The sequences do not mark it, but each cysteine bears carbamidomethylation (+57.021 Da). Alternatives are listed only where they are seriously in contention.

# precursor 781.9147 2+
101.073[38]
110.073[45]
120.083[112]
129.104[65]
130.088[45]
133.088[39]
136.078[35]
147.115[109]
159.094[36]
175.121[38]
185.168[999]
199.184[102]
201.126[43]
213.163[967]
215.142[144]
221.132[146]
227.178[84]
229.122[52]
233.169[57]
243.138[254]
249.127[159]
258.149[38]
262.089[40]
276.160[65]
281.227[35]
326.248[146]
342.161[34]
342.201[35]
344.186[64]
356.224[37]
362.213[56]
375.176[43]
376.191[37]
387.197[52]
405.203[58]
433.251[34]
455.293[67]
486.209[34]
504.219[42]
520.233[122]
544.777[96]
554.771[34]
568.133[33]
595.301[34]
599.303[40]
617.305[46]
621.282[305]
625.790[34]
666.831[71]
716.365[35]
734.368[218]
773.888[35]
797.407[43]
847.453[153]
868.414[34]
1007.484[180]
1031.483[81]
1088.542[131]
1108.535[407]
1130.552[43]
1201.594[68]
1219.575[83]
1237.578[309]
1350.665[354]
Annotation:
147.115,y(1)
276.160,y(2)
405.203,y(3)
520.233,y(4)
621.282,y(5)
734.368,y(6)
847.453,y(7)
1007.484,y(8)
1108.535,y(9)
554.771,y(9) 2+
1237.578,y(10)
1350.665,y(11)
213.163,b(2)
326.248,b(3)
455.293,b(4)
129.104,y(1)-H2O
130.088,y(1)-NH3
258.149,y(2)-H2O
387.197,y(3)-H2O
1219.575,y(10)-H2O
666.831,y(11)-H2O 2+
185.168,a(2)
199.184,int II-CO
215.142,int LT
227.178,int II
243.138,int IE
262.089,int TC
344.186,int IET
356.224,int IIE
375.176,int TCL
504.219,int IETC
Putative IDs:
* VIIETCLLTDEEK - confident
Formula: C67H115N15O25S
Share of listed intensity explained: 76%
Bonds covered: 11 of 12
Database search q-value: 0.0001
Precursor neutral mass: 1561.815 Da

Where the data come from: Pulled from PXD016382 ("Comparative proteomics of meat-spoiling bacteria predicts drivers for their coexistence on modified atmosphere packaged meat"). Conditions of this sample: material: bacterial cells; medium: meat simulation medium; time: exponential growth phase. The protein sample was treated with trypsin for digestion. Spectra were acquired by HCD fragmentation; the instrument was Q Exactive HF-X.